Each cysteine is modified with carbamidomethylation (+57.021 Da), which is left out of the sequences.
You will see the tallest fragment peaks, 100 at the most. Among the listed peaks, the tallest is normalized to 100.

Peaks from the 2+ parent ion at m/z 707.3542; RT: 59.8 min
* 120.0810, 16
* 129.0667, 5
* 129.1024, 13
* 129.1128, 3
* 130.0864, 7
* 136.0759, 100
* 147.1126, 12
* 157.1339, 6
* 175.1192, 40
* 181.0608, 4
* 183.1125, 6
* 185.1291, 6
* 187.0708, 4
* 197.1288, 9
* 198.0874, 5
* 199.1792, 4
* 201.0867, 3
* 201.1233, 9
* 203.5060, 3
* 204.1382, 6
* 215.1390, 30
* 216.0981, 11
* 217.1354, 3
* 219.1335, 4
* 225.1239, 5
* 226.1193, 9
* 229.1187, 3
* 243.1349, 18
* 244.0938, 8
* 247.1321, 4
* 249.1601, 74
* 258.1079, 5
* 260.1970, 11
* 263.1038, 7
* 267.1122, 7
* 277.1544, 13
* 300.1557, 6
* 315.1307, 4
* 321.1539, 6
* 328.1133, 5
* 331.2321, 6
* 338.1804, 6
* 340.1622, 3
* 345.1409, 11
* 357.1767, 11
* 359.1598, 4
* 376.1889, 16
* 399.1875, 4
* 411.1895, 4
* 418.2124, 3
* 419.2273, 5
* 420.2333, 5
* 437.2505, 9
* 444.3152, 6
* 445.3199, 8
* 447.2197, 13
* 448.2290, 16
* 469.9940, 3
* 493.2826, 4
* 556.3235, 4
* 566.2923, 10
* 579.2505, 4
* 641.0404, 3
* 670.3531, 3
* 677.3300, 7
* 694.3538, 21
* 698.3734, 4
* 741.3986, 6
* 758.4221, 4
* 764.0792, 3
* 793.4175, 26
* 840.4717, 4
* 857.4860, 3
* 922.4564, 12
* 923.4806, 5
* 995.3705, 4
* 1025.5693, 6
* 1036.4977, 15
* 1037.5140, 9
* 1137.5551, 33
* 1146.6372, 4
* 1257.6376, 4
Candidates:
#1 YITNEVQEVYR, very strong
Mods: none
Elemental formula: C63H96N16O21
Monoisotopic mass: 1412.6936 Da
Protein: DNA-directed RNA polymerase subunit beta' (rpoC, B4EYU8)
Location: 1232-1242
Species: Proteus mirabilis
Observed mass: 1412.694 Da
Residues whose order the peaks leave open: Y1-I2
Peaks accounted for:
imm. R: 129.1128
imm. Y: 136.0759
y1: 175.1192
IT-H2O internal: 197.1288
TN-H2O internal: 198.0874
EV-CO internal: 201.1233
IT internal: 215.1390
TN internal: 216.0981
EV internal: 229.1187
NE internal: 244.0938
a2: 249.1601
QE internal: 258.1079
b2: 277.1544
y2-NH3: 321.1539
y2: 338.1804
TNE internal: 345.1409
EVQ internal: 357.1767
y3: 437.2505
y4: 566.2923
y5-NH3: 677.3300
y5: 694.3538
y6: 793.4175
y7: 922.4564
y8: 1036.4977
y9: 1137.5551

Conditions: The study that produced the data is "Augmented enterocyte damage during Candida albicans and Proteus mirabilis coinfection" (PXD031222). Organisms in this study: Candida albicans and Proteus mirabilis HI4320. The digestion used trypsin. Instrument for these spectra: Q Exactive HF.